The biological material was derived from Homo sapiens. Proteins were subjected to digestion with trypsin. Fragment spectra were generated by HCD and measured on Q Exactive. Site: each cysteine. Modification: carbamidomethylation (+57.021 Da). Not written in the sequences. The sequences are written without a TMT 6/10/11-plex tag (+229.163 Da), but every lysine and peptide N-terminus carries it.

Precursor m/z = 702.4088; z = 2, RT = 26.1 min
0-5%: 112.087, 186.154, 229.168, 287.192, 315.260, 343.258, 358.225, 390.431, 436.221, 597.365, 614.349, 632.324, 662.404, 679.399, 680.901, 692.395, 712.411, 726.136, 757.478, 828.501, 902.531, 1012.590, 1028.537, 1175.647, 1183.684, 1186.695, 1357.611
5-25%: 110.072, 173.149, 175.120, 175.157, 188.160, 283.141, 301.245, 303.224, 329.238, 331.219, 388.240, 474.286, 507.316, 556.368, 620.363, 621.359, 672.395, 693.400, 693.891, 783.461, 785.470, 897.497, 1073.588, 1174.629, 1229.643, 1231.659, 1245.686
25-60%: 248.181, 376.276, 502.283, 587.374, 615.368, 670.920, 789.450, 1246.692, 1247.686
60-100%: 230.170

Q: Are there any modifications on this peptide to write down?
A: No modification to report.

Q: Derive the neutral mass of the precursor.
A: Multiplying (m/z − 1.00728) by 2 gives a neutral mass of 1402.803 Da.

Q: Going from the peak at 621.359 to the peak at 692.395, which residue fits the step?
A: Spacing 71.036 -> alanine (A), residue mass 71.037.

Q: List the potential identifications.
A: TGNLPANMK
Confidence in the match: firm, 99%

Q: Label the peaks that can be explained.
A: y1 (376.276), y2 (507.316), y3 (621.359), y4 (692.395), y5 (789.450), y6 (902.531), y8 (1073.588), b1 (331.219), b2 (388.240), b3 (502.283), b4 (615.368), b5 (712.411), b6 (783.461), b7 (897.497), b8 (1028.537), b4-H2O (597.365), a1 (303.224), a3 (474.286), a4 (587.374), p-H2O++ (693.400), p-NH3++ (693.891), int PAN (283.141), intact tag (230.170)